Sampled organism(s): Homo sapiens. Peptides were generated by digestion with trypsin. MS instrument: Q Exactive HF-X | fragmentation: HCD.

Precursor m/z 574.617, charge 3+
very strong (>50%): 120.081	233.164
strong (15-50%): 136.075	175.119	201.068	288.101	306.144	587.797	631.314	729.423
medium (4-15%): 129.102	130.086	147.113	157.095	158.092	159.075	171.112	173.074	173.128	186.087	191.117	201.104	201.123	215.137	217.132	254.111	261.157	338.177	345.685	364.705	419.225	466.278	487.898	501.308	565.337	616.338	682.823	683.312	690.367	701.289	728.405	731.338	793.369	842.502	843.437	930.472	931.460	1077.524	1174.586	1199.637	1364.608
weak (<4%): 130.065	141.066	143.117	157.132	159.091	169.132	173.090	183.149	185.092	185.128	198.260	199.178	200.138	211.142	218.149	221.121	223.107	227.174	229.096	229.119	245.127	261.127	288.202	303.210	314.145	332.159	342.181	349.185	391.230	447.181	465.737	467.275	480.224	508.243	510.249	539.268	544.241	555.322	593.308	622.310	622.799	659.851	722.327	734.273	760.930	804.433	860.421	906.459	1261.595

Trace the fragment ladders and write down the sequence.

Precursor (3+) at m/z 574.617: neutral mass 1720.829 Da.

For the y series, read from the C-terminus and start from water plus a proton (19.018):
y1 175.119: +156.101 = R
y2 303.210: +128.091 = K
y3 466.278: +163.068 = Y
y4 565.337: +99.059 = V
y5 728.405: +163.068 = Y
y6 843.437: +115.032 = D
y7 930.472: +87.035 = S
y8 1077.524: +147.052 = F
y9 1174.586: +97.062 = P
y11 1364.608: +190.022 = a gap consistent with C + S
Last y ion to whole peptide (MH+): 357.23 = a stretch that the mass alone does not identify

Sequence with mass gaps: [gap 357.23][gap 190.022]PFSDYVYKR.

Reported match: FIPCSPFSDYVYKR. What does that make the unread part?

357.23: FIP, 357.205 by calculation
190.022: CS, 190.041 by calculation
Peptide mass: 1720.828 Da (calculated).

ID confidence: almost certain
Interpreted peaks: 120.081 [imm(F)]; 136.075 [imm(Y)]; 157.095 [int SP-CO]; 158.092 [y1-NH3]; 173.074 [int PC-CO]; 175.119 [y1]; 183.149 [int IP-CO]; 185.092 [int SP]; 201.068 [int PC]; 211.142 [int IP]; 217.132 [int PF-CO]; 233.164 [a2]; 245.127 [int PF]; 261.157 [b2]; 288.101 [int PCS]; 303.210 [y2]; 332.159 [int SPF]; 364.705 [y5++]; 391.230 [int VYK]; 465.737 [y7++]; 466.278 [y3]; 487.898 [y12+++]; 539.268 [y8++]; 565.337 [y4]; 587.797 [y9++]; 622.310 [y10-H2O++]; 622.799 [y10-NH3++]; 631.314 [y10++]; 682.823 [y11++]; 722.327 [y12-H2O++]; 728.405 [y5]; 731.338 [y12++]; 843.437 [y6]; 930.472 [y7]; 1077.524 [y8]; 1174.586 [y9]; 1364.608 [y11]